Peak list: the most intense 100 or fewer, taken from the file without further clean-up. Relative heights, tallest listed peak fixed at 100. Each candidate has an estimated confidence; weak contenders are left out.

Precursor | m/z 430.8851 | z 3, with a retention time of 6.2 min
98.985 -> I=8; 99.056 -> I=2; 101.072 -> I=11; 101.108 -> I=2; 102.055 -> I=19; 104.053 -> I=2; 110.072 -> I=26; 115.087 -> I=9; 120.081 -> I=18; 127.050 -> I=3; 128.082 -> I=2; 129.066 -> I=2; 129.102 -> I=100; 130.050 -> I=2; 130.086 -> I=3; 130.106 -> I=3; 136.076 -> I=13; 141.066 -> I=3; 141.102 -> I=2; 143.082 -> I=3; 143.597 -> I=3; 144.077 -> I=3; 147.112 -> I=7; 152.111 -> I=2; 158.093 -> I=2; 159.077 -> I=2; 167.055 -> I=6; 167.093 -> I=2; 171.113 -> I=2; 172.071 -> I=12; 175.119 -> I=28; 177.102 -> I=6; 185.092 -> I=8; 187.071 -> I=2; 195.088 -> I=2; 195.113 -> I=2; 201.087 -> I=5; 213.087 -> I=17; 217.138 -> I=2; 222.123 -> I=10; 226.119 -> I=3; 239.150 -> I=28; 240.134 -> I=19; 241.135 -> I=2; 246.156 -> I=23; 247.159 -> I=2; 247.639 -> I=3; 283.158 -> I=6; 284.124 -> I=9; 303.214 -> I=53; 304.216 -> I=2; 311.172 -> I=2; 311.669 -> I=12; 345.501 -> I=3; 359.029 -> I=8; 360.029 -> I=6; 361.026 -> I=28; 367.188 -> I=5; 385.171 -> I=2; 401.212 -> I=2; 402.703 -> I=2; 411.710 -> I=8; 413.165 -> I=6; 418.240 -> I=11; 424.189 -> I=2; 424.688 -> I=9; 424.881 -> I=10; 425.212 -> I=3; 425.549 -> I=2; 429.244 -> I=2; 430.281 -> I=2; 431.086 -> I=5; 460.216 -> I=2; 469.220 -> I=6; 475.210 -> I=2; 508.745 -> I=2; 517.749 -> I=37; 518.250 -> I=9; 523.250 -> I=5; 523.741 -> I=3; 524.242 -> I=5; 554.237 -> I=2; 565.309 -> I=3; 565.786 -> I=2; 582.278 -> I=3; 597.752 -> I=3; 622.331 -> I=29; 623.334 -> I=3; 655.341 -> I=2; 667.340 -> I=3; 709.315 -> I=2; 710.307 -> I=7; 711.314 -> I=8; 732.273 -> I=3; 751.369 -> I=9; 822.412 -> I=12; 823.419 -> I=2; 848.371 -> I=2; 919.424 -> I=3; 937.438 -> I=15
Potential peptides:
- QKPDAEGFDKR | 0.99
Modified residues: none; Formula: C55H87N17O19; Theoretical neutral mass: 1289.6364 Da; Matched intensity: 54%; Species: Myxococcus xanthus; Residues whose order the peaks leave open: Q1-K2
Identified fragments:
ion	m/z
y2	303.21
y9++	517.75
y5	622.33
y1	175.12
b2-H2O	239.15
imm(E)	102.06
b2-NH3	240.13
imm(F)	120.08
int PD	213.09
y8	937.44
y7	822.41
y5++	311.67
y3	418.24
a1	101.07
p-H2O+++	424.88
y6	751.37
y9++ isotope	518.25
int PDA	284.12
int PD-CO	185.09
y7++	411.71
y8++	469.22
y4++	283.16
int PDAE	413.17
y6-H2O++	367.19
b5-NH3	523.25
int AE	201.09
y9+++	345.50
y8-H2O	919.42
y5 isotope	623.33
b4-H2O++	226.12
p-H2O+++ isotope	425.21
y4	565.31
y2-NH3++	143.60
y2++	152.11
y7 isotope	823.42
y2 isotope	304.22
p-H2O+++ 2nd isotope	425.55
int DA	187.07
int DA-CO	159.08
y1-NH3	158.09
imm(K)	101.11
y3-NH3	401.21
y8-H2O++	460.22
y9-H2O++	508.75
y7-H2O++	402.70
b2-NH3 isotope	241.14
b7-NH3	709.32

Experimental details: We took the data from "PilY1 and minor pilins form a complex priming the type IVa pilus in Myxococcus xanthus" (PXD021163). Sample species: Myxococcus xanthus DK 1622. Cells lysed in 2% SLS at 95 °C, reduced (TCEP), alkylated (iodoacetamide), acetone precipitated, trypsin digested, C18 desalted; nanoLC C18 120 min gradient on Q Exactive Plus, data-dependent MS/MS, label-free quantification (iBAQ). Sample conditions: strain: DK1622 derivative. Protease: trypsin.